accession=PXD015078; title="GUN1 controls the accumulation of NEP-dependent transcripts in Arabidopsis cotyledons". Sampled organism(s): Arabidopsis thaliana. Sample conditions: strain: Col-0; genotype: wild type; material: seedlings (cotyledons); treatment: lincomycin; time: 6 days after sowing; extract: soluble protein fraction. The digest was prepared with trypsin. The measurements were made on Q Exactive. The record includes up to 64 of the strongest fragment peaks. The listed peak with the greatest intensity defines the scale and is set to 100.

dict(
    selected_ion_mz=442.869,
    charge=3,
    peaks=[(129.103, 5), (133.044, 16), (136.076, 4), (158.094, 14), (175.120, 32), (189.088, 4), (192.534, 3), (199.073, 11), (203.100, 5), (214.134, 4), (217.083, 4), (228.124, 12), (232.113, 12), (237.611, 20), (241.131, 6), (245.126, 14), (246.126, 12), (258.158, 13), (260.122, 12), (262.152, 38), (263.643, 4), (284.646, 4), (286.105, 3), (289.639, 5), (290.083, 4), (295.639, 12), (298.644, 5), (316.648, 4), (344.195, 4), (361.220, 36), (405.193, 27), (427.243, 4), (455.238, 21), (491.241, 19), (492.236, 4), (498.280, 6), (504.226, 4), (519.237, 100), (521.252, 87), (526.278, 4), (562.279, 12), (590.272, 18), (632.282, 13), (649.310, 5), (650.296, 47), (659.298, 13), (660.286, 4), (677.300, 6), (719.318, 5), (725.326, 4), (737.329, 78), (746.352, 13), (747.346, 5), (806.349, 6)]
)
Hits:
* RTM[Oxidation]NASEC[Carbamidomethyl]VSR (prob. 0.99)
Modifications: oxidation on M3 and carbamidomethylation on C8 | Elemental formula: C49H87N19O20S2 | Share of listed intensity explained: 84% | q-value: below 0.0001 | Stretches of unproven order: R1-T2
Assignments: 175.120 y1, 262.152 y2, 361.220 y3, 521.252 y4, 650.296 y5, 737.329 y6, 258.158 b2, 405.193 b3, 203.100 b3 2+, 519.237 b4, 260.122 b4 2+, 590.272 b5, 295.639 b5 2+, 677.300 b6, 806.349 b7, 158.094 y1-NH3, 245.126 y2-NH3, 344.195 y3-NH3, 504.226 y4-NH3, 632.282 y5-H2O, 316.648 y5-H2O 2+, 719.318 y6-H2O, 241.131 b2-NH3, 455.238 b4-CH4SO, 526.278 b5-CH4SO, 659.298 b6-H2O, 660.286 b6-NH3, 491.241 a4, 562.279 a5, 649.310 a6, 189.088 int. SE-CO, 199.073 int. SE-H2O, 217.083 int. SE, 290.083 int. EC[Carbamidomethyl], 133.044 imm. C(cam)